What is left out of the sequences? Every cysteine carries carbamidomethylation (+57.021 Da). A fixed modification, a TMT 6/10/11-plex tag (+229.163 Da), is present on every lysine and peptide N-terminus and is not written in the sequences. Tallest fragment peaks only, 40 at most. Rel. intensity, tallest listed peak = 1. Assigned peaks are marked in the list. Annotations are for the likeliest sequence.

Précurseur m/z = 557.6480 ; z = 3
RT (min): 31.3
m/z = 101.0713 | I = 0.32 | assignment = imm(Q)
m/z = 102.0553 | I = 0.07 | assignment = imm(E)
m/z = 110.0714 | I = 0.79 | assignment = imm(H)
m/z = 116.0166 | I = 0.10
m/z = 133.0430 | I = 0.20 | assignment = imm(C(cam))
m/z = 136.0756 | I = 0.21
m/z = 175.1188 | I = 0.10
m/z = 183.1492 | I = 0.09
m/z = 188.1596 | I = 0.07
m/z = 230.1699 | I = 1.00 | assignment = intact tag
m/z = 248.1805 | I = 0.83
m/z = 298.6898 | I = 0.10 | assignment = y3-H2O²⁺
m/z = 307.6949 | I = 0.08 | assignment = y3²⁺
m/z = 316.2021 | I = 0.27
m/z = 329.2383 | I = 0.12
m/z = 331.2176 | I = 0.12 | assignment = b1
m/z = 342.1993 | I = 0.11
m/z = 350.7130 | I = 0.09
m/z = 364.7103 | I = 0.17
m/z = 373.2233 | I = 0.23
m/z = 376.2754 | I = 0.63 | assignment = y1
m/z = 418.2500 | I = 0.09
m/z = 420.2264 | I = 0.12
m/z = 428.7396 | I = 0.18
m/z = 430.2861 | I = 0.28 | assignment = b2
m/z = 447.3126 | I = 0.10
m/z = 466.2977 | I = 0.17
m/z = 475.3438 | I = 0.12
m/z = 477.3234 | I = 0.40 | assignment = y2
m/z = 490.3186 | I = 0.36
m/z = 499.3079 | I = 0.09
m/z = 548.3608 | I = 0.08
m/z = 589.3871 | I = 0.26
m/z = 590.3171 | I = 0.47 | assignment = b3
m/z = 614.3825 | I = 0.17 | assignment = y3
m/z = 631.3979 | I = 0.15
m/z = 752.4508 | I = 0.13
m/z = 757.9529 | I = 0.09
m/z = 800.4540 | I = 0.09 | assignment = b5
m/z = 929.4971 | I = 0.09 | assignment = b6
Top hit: TVCPLEQHTK
Assignment confidence: very strong
Modifications: only the fixed ones | Calculated monoisotopic mass: 1669.9227 Da | Precursor mass error: -0.3 ppm | Share of listed intensity explained: 53% | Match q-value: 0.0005 | Organism: Oreochromis niloticus | Neutral mass: 1669.922 Da | Order not fixed by the main ion series: P4-L5

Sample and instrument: Organism of origin: Oreochromis niloticus niloticus. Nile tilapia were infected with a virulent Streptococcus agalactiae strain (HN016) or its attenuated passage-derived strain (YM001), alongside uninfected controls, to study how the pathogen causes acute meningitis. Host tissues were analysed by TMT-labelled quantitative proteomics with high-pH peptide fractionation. The sample: fraction: 10. Proteins were subjected to digestion with trypsin. Spectra were recorded on Q Exactive using HCD fragmentation.